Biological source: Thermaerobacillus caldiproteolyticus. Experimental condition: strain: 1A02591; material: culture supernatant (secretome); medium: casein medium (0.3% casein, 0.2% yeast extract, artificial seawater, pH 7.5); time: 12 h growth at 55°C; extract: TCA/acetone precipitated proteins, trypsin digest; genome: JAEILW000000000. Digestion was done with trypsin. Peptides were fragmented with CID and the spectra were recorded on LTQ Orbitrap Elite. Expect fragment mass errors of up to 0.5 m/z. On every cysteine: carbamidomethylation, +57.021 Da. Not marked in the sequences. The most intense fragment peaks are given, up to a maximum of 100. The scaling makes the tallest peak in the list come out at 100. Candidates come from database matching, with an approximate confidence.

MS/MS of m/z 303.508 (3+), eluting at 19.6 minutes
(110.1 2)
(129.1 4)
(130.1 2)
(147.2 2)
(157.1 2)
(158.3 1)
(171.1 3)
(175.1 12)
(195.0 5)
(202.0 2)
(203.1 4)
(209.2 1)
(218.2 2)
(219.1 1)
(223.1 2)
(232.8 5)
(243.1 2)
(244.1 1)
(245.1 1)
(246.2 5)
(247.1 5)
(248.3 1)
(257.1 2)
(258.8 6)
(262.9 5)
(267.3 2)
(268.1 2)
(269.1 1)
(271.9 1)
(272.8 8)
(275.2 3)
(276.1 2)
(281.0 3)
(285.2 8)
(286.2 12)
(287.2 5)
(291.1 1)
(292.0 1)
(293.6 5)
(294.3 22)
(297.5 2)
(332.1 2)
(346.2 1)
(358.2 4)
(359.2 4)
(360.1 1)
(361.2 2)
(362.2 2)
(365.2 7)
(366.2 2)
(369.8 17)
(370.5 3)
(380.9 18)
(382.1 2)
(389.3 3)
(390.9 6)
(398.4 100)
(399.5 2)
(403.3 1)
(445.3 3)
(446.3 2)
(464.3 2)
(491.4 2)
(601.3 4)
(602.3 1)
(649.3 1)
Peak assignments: y3 +FAK = 365.2 | y4 +V = 464.3 | y4 2+ = 232.8 | y5 +H = 601.3 | y6 2+ +H = 369.8 | y7 2+ +G = 398.4 | b2 +IG = 171.1 | b4 +HH = 445.3 | b4 2+ = 223.1 | b5 2+ +V = 272.8 | y1-H2O = 129.1 | y3 13C = 366.2 | y5 13C = 602.3
Potential peptides:
* IGHHVFAK 99%
Formula: C43H65N13O9 | Taxon: Thermaerobacillus caldiproteolyticus | Residues whose order the peaks leave open: F6-K8